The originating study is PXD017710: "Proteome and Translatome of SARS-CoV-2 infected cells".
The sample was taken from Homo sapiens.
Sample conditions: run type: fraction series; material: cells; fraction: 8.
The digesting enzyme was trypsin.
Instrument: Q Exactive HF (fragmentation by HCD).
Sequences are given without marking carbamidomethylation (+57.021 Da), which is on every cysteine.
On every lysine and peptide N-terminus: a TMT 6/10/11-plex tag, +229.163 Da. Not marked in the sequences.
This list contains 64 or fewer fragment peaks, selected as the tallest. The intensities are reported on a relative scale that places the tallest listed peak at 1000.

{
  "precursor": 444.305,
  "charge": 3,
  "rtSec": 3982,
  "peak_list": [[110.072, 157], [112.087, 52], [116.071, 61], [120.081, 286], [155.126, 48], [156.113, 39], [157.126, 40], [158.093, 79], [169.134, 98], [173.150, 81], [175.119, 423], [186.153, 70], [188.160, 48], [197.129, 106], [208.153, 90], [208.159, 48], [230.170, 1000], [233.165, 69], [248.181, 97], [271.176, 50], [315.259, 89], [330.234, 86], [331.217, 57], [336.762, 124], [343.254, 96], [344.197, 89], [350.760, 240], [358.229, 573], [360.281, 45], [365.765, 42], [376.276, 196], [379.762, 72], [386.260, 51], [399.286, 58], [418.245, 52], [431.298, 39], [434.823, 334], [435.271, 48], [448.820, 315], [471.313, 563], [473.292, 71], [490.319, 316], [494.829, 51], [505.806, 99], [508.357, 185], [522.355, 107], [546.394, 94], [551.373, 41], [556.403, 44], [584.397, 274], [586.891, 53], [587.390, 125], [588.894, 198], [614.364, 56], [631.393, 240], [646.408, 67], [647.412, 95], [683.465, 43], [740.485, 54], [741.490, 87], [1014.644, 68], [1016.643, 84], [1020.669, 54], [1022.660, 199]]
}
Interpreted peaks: 175.119: y_1, 435.271: y_3, 631.393: y_5, 494.829: y_6(2+), 343.254: b_1, 350.760: b_2(2+), 399.286: b_3(2+), 448.820: b_4(2+), 522.355: b_5(2+), 158.093: y_1-NH3, 271.176: y_2-NH3, 418.245: y_3-NH3, 614.364: y_5-NH3, 315.259: a_1, 344.197: internal PVF, 112.087: R-NH3 immonium, 120.081: F immonium, 230.170: tag ion
Leading candidate: LKPVFIR
Certainty: confident, 99%
Calculated mass: 1329.8902 Da
Matched intensity: 38%
Cleavages seen: 6 of 6
Another precursor seems to contribute: QLIVGVNK (3+, m/z 443.63): 376.276: y_1, 471.313: b_2, 490.319: y_2, 584.397: b_3, 646.408: y_4, 683.465: b_4, 740.485: b_5